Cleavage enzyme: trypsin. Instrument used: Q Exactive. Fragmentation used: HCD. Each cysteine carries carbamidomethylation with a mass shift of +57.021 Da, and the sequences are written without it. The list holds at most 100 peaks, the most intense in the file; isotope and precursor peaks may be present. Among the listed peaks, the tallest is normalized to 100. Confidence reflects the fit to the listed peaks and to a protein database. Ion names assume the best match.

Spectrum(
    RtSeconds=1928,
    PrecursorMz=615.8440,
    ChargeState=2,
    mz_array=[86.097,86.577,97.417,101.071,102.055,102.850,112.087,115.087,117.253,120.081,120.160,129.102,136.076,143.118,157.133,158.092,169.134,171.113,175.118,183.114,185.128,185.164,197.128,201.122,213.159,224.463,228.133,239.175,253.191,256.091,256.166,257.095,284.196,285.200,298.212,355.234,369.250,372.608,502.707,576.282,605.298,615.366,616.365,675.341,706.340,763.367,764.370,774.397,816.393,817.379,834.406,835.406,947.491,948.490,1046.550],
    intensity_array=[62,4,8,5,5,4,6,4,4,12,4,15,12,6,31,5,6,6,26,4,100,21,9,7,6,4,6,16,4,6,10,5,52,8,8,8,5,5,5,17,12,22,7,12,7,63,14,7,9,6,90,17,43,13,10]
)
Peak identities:
* 86.097 = immonium L/I
* 112.087 = immonium R-NH3
* 143.118 = int AV-CO
* 157.133 = a2
* 158.092 = y1-NH3
* 171.113 = int AV
* 175.118 = y1
* 185.128 = b2
* 185.164 = int VI-CO
* 213.159 = int VI
* 284.196 = b3
* 285.200 = b3 13C
* 355.234 = int AVIA
* 605.298 = y6
* 706.340 = y7
* 763.367 = y8
* 764.370 = y8 13C
* 816.393 = y9-H2O
* 817.379 = y9-NH3
* 834.406 = y9
* 835.406 = y9 13C
* 947.491 = y10
* 948.490 = y10 13C
* 1046.550 = y11
Hits:
1) IAVIAGTGANSTR - 99%
Mass error: +0.5 ppm; Backbone bonds with an ion: 7 of 12; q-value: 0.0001; Order not shown by the fragments: I1-A2, G8-T12